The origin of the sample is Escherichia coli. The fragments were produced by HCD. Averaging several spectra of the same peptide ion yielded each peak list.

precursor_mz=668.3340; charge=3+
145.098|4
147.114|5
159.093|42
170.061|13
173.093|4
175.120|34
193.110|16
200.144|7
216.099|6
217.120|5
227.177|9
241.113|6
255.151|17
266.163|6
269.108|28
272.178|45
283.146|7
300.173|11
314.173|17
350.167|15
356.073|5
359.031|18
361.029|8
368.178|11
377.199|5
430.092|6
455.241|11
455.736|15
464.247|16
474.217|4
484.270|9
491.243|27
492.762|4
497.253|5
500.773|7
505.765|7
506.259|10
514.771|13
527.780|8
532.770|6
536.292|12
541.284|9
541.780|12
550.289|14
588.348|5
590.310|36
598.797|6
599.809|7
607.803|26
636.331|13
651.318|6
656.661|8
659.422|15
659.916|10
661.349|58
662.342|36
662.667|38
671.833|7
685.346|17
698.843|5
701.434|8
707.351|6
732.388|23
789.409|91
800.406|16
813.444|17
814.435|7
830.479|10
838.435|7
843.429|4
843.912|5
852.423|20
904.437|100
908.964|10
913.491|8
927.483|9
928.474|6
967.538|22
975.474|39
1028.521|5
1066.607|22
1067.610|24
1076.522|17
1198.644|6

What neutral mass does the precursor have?
The value is 2001.980 Da, the product of (m/z − 1.00728) and 3.

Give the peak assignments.
145.098 (int(TA-CO)) | 159.093 (imm. W) | 173.093 (int(TA)) | 175.120 (y1) | 216.099 (int(NT)) | 272.178 (a2) | 300.173 (b2) | 377.199 (y3) | 455.241 (b8-H2O(2+)) | 455.736 (b8-NH3(2+)) | 464.247 (b8(2+)) | 474.217 (y4-NH3) | 491.243 (y4) | 505.765 (b9-H2O(2+)) | 506.259 (b9-NH3(2+)) | 514.771 (b9(2+)) | 541.284 (b10-H2O(2+)) | 541.780 (b10-NH3(2+)) | 550.289 (b10(2+)) | 590.310 (y5) | 598.797 (b11-H2O(2+)) | 607.803 (b11(2+)) | 651.318 (y13-NH3(2+)) | 661.349 (y6) | 662.342 (y6 M+1) | 662.667 (p-NH3(3+)) | 671.833 (b13(2+)) | 685.346 (b6) | 698.843 (b14-NH3(2+)) | 707.351 (b14(2+)) | 732.388 (y7) | 789.409 (y8) | 813.444 (b7) | 814.435 (b7 M+1) | 843.912 (y17-NH3(2+)) | 852.423 (y17(2+)) | 904.437 (y9) | 908.964 (y18(2+)) | 927.483 (b8) | 928.474 (b8 M+1) | 975.474 (y10) | 1076.522 (y11)

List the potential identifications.
WLGRGDKNTADGAAVNAMR
ID confidence: 0.99
Competing matches: nothing close

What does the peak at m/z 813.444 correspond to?
Identity of m/z 813.444: b7 - the first 7 residues (WLGRGDK), charge 1+.

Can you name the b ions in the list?
b2, b6, b7, b8, b9, b10, b11, b13 and b14.

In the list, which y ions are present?
y1, y3, y4, y5, y6, y7, y8, y9, y10, y11, y17 and y18.